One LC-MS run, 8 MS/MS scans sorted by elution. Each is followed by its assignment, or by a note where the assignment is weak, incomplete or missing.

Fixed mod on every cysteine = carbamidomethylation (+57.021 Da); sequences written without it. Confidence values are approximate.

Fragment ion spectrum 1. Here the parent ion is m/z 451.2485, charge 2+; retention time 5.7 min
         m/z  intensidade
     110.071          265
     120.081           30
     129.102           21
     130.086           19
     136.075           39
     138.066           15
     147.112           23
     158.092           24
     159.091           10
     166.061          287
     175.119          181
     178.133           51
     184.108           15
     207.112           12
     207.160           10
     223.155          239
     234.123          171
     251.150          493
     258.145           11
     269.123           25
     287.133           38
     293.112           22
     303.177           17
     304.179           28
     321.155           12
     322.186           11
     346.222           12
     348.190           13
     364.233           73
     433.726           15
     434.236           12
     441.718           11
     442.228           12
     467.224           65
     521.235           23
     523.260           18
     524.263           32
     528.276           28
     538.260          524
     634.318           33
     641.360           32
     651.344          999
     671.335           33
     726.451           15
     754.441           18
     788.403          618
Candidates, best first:
1) IHLAYER, fairly high
Theoretical neutral mass: 900.4818 Da
Error: +0.8 ppm
Intensity explained: 79%
Bonds covered: 5 of 6
Ion assignments: H immonium at 110.07, Y immonium at 136.08, y1-NH3 at 158.09, y1 at 175.12, a2 at 223.16, b2 at 251.15, y2-NH3 at 287.13, internal-YE at 293.11, internal-HLA at 322.19, b3-H2O at 346.22, internal-LAY at 348.19, b3 at 364.23, y3 at 467.22, y4-NH3 at 521.24, y4 at 538.26, y5-NH3 at 634.32, y5 at 651.34, y6 at 788.40

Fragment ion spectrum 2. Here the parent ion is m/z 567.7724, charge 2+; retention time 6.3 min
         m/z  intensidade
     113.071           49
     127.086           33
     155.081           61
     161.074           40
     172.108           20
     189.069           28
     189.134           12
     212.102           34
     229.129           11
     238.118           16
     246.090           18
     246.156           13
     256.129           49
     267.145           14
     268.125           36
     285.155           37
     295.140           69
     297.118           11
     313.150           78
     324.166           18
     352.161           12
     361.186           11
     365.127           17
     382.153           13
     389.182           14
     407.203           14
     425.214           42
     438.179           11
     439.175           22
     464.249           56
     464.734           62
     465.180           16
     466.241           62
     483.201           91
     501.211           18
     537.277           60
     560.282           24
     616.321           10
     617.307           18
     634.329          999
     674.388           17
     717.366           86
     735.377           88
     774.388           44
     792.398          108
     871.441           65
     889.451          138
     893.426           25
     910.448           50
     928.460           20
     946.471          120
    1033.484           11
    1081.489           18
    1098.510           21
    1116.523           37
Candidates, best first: no confident match

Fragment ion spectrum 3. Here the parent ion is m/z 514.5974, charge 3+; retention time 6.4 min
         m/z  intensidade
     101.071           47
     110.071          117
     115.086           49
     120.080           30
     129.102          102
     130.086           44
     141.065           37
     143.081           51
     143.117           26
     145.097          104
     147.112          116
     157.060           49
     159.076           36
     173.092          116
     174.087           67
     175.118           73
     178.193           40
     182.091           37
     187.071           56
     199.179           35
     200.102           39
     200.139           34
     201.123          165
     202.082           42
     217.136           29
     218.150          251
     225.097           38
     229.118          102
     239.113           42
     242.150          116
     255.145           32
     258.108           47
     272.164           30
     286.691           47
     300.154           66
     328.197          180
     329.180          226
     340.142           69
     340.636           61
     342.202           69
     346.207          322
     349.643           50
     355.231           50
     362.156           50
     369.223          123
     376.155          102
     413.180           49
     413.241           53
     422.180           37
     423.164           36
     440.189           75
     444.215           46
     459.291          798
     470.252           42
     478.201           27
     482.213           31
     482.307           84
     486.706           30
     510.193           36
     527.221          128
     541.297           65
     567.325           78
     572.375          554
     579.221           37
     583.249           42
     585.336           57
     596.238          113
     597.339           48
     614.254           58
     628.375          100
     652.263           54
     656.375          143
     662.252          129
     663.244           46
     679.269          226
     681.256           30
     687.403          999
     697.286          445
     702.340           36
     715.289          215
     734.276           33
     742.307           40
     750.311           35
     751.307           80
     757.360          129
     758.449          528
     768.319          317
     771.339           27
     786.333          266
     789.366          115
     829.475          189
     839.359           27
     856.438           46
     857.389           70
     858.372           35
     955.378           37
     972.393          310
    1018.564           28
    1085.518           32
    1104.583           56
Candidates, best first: no confident match

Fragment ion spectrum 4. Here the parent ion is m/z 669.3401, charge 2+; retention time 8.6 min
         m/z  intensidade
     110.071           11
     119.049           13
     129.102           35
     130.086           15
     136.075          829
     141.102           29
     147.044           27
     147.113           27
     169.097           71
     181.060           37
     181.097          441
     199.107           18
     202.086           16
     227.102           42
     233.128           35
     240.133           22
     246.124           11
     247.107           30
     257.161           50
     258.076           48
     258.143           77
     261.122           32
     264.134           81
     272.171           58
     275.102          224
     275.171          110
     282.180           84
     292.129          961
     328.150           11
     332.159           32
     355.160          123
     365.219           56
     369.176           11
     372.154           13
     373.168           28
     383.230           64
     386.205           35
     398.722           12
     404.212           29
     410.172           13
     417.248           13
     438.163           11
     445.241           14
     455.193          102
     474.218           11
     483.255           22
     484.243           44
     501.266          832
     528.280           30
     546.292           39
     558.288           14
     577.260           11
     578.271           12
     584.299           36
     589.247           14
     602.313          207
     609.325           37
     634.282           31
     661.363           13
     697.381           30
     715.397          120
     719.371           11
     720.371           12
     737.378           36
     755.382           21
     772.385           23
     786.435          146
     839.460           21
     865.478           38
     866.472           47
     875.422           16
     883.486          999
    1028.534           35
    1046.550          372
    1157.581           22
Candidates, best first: no peptide assigned

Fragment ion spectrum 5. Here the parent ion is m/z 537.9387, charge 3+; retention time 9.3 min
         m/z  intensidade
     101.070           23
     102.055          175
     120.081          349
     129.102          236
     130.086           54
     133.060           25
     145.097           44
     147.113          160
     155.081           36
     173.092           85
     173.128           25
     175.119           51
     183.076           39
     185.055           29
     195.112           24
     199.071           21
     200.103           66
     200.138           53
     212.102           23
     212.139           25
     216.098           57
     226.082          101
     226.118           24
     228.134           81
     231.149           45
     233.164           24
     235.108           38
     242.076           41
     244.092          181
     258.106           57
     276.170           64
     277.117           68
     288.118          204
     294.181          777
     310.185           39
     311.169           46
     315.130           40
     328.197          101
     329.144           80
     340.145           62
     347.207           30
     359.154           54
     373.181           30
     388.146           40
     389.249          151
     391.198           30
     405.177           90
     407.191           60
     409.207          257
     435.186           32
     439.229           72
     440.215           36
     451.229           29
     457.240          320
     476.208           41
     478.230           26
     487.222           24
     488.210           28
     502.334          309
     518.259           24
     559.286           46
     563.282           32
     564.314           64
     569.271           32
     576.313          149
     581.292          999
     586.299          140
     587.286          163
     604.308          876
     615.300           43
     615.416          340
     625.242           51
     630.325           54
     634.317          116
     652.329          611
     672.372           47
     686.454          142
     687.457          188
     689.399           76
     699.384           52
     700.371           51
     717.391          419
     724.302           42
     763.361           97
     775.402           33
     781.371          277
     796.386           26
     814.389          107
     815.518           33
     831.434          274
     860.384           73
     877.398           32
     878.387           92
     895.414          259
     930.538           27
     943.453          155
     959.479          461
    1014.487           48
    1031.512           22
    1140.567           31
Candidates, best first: unknown

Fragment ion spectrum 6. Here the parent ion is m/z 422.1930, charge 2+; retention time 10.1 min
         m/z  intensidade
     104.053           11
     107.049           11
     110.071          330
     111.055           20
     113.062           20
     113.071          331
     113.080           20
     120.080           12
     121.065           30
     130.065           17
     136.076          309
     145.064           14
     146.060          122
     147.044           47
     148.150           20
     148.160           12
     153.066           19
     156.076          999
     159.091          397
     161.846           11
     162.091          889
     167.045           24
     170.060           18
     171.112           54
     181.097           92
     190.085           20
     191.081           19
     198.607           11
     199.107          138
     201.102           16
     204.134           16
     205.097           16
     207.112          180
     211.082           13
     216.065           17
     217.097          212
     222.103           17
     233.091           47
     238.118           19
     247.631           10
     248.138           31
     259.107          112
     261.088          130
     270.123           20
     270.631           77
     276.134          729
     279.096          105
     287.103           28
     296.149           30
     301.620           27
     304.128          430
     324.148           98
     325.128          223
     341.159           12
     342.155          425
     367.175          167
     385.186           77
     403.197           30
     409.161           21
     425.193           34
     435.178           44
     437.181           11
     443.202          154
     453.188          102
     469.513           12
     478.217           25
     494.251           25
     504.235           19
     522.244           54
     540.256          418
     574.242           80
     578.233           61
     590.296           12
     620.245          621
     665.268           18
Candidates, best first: none found

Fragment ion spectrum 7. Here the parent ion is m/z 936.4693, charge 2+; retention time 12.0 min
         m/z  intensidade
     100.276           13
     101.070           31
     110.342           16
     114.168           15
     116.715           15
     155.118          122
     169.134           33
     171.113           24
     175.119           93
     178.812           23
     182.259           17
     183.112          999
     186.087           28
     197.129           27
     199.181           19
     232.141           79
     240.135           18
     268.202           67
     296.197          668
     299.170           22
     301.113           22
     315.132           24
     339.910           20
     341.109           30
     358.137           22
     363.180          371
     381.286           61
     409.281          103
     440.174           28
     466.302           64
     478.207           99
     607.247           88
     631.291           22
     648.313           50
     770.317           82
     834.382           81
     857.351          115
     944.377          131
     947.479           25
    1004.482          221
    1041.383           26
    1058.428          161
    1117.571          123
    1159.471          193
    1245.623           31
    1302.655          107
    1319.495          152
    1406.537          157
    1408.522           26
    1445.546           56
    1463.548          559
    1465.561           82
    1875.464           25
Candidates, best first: no confident match

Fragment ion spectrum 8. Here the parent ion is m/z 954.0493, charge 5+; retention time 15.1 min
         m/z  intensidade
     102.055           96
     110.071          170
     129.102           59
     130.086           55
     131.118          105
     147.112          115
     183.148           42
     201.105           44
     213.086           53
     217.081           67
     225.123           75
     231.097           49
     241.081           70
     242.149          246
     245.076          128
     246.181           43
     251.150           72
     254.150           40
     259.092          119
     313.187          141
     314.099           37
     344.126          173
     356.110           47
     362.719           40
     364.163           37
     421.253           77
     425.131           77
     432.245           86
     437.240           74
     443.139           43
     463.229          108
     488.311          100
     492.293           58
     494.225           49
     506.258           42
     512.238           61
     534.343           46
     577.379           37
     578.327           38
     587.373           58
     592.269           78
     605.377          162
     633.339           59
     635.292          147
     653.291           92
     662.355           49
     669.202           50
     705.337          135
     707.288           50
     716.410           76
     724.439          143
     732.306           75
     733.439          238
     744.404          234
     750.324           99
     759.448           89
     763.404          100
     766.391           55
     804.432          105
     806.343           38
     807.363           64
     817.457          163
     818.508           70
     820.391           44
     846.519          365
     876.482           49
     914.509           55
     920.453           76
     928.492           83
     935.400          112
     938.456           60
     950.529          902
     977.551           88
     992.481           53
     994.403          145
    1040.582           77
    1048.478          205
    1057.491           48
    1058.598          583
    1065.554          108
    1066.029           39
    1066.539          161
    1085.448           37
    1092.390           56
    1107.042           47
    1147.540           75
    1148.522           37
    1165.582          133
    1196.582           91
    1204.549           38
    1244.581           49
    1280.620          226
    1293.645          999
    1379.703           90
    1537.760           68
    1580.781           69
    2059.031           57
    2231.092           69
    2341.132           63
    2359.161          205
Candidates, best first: none found

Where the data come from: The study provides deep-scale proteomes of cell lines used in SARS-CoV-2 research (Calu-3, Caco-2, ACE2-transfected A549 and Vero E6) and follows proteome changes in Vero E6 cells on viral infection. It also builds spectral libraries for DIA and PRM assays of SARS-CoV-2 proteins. Protease for the digest: trypsin. The mass spectrometer used for acquisition was Orbitrap Fusion Lumos.